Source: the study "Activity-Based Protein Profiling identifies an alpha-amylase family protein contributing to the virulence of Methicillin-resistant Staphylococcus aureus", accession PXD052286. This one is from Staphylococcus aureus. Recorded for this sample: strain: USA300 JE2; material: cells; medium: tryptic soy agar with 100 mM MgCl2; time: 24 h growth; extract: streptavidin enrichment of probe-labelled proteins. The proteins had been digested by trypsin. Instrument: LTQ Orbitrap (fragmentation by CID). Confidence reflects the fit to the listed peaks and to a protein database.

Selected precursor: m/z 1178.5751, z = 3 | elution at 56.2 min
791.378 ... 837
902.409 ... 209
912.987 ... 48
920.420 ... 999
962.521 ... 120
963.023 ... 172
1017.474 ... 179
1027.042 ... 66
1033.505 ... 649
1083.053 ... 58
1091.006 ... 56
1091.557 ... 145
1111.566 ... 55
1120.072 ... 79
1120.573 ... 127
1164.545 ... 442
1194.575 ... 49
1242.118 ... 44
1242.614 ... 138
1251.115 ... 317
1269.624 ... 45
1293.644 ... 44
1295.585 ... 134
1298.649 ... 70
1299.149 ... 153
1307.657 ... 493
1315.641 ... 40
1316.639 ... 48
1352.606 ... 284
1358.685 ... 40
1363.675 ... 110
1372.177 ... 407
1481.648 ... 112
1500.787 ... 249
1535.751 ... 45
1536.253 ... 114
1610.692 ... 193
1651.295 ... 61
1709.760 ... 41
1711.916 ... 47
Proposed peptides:
1. LLDFGVHPPTIYFPLNVEEGMMIEPTETESK (good, 90%)
Formula: C161H245N35O50S2
Precursor error: -3.1 ppm
Intensity explained: 93%
Cleavages seen: 12 of 30
Observed mass: 3532.703 Da
Residues the ladder does not order: L1-Y12, P14-N16, P25-E27, T28-K31
Peak assignments: y(7)+ (791.378) | y(8)-H2O+ (902.409) | b(16)++ (912.987) | y(8)+ (920.420) | b(17)++ (962.521) | b(17)++ M+1 (963.023) | y(18)++ (1017.474) | b(18)++ (1027.042) | y(9)+ (1033.505) | b(19)-NH3++ (1083.053) | y(19)++ (1091.006) | b(19)++ (1091.557) | b(20)-NH3++ (1111.566) | b(20)++ (1120.072) | b(20)++ M+1 (1120.573) | y(10)+ (1164.545) | b(22)-H2O++ (1242.118) | b(22)++ (1251.115) | y(11)+ (1295.585) | b(23)-H2O++ (1298.649) | b(23)-NH3++ (1299.149) | b(23)++ (1307.657) | y(12)+ (1352.606) | b(24)-NH3++ (1363.675) | b(24)++ (1372.177) | y(13)+ (1481.648) | b(13)+ (1500.787) | b(27)++ (1535.751) | b(27)++ M+1 (1536.253) | y(14)+ (1610.692) | y(15)+ (1709.760)